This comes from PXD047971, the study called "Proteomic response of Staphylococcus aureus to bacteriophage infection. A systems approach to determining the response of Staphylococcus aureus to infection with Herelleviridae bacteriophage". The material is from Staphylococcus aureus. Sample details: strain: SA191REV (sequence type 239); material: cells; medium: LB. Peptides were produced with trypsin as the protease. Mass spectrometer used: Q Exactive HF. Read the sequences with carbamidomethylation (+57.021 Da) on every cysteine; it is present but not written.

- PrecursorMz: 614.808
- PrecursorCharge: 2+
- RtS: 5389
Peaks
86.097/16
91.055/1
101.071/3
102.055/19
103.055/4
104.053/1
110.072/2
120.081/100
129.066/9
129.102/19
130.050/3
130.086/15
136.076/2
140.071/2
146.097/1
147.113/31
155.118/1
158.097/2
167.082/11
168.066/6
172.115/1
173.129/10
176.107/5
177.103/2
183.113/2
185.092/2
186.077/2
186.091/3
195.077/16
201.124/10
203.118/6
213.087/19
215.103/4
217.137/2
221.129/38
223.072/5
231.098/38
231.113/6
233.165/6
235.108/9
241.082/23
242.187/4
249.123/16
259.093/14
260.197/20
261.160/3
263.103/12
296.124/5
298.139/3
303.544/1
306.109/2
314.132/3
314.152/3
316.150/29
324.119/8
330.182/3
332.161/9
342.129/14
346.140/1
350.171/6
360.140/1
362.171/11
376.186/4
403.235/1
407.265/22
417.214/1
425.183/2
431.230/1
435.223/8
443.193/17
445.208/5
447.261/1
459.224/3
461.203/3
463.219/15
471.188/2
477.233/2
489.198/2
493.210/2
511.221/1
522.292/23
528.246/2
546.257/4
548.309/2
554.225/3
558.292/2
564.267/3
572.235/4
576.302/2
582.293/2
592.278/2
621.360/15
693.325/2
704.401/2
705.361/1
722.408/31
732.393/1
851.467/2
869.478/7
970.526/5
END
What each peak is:
mz,ion
120.081,imm. F
221.129,internal-TF-CO
231.098,a2
722.408,y6
147.113,y1
316.150,internal-TVD
241.082,b2-H2O
522.292,y4
407.265,y3
260.197,y2
129.102,y1-H2O
102.055,a1
86.097,imm. L/I
249.123,internal-TF
621.360,y5
130.086,y1-NH3
463.219,internal-FTVD
342.129,b3-H2O
259.093,b2
263.103,internal-DF
362.171,internal-VDF
173.129,internal-TV-CO
201.124,internal-TV
332.161,internal-TFT-H2O
235.108,internal-DF-CO
869.478,y7
233.165,internal-FL-CO
350.171,internal-TFT
231.113,internal-TF-H2O
970.526,y8
215.103,internal-VD
376.186,internal-DFL
242.187,y2-H2O
261.160,internal-FL
298.139,internal-TVD-H2O
851.467,y7-H2O
183.113,internal-TV-H2O
704.401,y6-H2O
489.198,b4-H2O
360.140,b3
Match: EETFTVDFLK (99%)
Modified residues: none | Elemental formula: C57H85N11O19 | Theoretical neutral mass: 1227.6023 Da | Intensity explained: 74% | Taxon: Staphylococcus aureus | Observed mass: 1227.601 Da